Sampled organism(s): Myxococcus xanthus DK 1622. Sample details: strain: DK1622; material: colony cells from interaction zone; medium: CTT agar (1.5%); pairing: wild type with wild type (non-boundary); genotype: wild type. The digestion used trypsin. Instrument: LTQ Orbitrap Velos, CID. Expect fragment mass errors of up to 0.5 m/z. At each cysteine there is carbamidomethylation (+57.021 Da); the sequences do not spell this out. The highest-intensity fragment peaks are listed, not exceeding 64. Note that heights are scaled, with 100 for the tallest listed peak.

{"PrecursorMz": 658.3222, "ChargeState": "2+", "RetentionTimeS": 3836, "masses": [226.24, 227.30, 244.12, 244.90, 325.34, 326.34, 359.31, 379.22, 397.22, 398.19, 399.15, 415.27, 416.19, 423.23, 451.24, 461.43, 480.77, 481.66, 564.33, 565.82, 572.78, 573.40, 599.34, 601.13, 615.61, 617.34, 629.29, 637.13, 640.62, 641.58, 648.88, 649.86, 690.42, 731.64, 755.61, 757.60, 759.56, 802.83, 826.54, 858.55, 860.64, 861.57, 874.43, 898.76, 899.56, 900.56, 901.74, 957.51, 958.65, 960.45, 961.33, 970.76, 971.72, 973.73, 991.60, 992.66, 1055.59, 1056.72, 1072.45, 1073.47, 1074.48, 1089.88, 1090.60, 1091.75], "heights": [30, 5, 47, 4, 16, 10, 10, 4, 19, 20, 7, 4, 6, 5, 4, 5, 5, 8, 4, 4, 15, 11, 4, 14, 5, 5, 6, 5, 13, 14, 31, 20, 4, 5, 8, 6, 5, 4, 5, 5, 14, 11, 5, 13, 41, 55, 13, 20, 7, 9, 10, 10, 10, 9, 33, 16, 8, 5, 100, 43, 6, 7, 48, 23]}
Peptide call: PQVMECLVDPK
ID confidence: confident, 99%
Other contenders: none close
PTMs: only the fixed ones; Calculated monoisotopic mass: 1314.6312 Da; Explained intensity: 50%; Backbone bonds with an ion: 7 of 10; Protein: Lipoprotein (MXAN_4900, Q1D2R6); Protein's organism: Myxococcus xanthus; Precursor neutral mass: 1314.630 Da; Order taken from the database: P1-Q2, C6-L7, P10-K11
Marked peaks:
244.12: y2+
359.31: y3+
731.64: y6+
860.64: y7+
991.60: y8+
1090.60: y9+
226.24: b2+
325.34: b3+
858.55: b7+
957.51: b8+
1072.45: b9+
1055.59: b9-NH3+
648.88: parent-H2O++
958.65: b8+ iso1
992.66: y8+ iso1
1056.72: b9-NH3+ iso1
1073.47: b9+ iso1
1091.75: y9+ iso1